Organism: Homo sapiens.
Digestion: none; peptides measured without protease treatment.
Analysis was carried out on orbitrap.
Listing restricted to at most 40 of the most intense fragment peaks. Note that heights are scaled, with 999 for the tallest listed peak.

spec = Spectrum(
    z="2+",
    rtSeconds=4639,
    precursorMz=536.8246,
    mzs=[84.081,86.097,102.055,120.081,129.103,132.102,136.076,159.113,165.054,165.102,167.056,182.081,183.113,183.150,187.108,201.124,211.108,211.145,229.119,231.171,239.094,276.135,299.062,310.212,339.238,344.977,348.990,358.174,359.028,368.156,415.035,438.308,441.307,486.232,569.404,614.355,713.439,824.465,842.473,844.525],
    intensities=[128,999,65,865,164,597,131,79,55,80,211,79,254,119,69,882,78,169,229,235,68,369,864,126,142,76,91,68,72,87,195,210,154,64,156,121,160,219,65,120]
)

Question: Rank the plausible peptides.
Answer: EVFQKPIVL (99%)

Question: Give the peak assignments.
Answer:
86.097: imm(L/I)
201.124: a2
120.081: imm(F)
132.102: y1
276.135: int. FQ
231.171: y2
229.119: b2
824.465: b7-H2O
438.308: int. KPIV
211.145: int. PI
569.404: y5
441.307: y4
339.238: int. KPI
84.081: imm(K-NH3)
310.212: int. PIV
844.525: y7
183.150: int. PI-CO
211.108: b2-H2O
358.174: b3-H2O
102.055: a1
842.473: b7
486.232: b4-H2O

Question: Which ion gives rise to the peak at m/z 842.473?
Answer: The signal at m/z 842.473 corresponds to b7, namely the first 7 residues (EVFQKPI), charge 1+.

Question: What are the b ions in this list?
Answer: b2 and b7.

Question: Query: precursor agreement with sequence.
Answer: Theory gives m/z 536.8237; the error is then +1.7 ppm.

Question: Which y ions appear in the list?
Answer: y1, y2, y4, y5 and y7.